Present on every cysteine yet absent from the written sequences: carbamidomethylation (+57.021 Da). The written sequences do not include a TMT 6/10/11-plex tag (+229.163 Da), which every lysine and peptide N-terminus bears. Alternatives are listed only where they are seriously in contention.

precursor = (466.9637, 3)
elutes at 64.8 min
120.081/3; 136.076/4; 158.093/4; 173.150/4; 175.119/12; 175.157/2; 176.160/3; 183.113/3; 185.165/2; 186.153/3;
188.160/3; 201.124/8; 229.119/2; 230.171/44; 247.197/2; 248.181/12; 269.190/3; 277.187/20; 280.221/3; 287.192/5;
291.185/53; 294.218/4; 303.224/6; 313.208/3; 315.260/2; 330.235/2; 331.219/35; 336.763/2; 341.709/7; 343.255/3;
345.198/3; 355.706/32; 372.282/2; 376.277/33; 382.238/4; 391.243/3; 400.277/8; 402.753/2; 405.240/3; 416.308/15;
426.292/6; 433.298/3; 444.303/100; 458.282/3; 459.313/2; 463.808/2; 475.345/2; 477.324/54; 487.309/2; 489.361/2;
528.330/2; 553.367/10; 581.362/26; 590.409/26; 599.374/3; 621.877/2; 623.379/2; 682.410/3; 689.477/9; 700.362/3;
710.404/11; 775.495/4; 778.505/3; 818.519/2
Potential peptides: {"TLHEVITK": "almost certain"}
Modifications: only the fixed ones | Elemental formula: C58[13C]8H113N13[15N]2O17 | Precursor mass error: +3.2 ppm | Bonds covered: 7 of 7 | Protein match: Catenin delta-2 (Ctnnd2, O35927) | Protein's organism: Mus musculus | Observed mass: 1397.869 Da | Termini: one end was not made by the enzyme | Residues whose order the peaks leave open: none
Assignments:
  376.277 y1
  477.324 y2
  590.409 y3
  689.477 y4
  818.519 y5
  331.219 b1
  444.303 b2
  581.362 b3
  291.185 b3++
  710.404 b4
  355.706 b4++
  405.240 b5++
  459.313 y2-H2O
  287.192 y3-NH3++
  426.292 b2-H2O
  303.224 a1
  416.308 a2
  553.367 a3
  682.410 a4
  201.124 internal-EV-CO
  229.119 internal-EV
  230.171 tag ion

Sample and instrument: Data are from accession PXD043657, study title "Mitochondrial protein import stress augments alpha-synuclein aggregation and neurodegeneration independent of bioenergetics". This sample is of Mus musculus origin. Recorded for this sample: material: spinal cord, Triton X-100 insoluble fraction; extract: 0.5% Triton X-100 insoluble fraction. Enzymatic digestion was performed using trypsin. Acquisition instrument: Orbitrap Fusion Lumos.